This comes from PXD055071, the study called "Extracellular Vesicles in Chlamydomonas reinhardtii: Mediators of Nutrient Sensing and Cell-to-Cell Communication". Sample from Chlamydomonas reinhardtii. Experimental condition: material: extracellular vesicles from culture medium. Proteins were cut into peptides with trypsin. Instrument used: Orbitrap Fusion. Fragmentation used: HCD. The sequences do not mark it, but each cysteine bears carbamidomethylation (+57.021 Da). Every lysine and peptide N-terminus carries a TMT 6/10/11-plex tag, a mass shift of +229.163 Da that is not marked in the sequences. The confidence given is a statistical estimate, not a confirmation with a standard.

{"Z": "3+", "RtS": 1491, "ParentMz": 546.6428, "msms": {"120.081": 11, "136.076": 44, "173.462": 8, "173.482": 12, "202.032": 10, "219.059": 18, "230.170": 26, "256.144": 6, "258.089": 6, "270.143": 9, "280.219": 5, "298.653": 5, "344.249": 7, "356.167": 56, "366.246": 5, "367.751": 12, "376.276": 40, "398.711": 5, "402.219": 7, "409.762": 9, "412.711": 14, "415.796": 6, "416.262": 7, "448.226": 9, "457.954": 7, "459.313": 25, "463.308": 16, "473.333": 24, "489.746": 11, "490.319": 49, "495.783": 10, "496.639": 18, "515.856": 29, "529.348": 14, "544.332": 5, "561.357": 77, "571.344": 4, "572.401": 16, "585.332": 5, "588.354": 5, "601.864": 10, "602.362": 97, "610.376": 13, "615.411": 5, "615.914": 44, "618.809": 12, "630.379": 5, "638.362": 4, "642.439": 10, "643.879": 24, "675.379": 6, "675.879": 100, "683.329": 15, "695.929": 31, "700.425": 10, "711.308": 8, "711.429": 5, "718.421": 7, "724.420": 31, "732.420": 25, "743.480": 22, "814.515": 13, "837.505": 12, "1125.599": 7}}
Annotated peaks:
* 416.262 = y3 +IQR
* 529.348 = y4 +L
* 642.439 = y5 +L
* 743.480 = y6 +T
* 814.515 = y7 +A
* 402.219 = b2 +GD
* 270.143 = b3++ +H
* 298.653 = b4++ +G
* 356.167 = b5++ +D
* 412.711 = b6++ +L
* 448.226 = b7++ +A
* 489.746 = b8-H2O++
* 230.170 = cleaved tag
Assignment: GDHGDLATLLIQR (confidence 0.99)
Chemical formula: C68[13C]4H121N20[15N]O22; Precursor error: -2.1 ppm; Backbone bonds with an ion: 9 of 12; Species: Chlamydomonas reinhardtii; Stretches of unproven order: G1-D2, I11-R13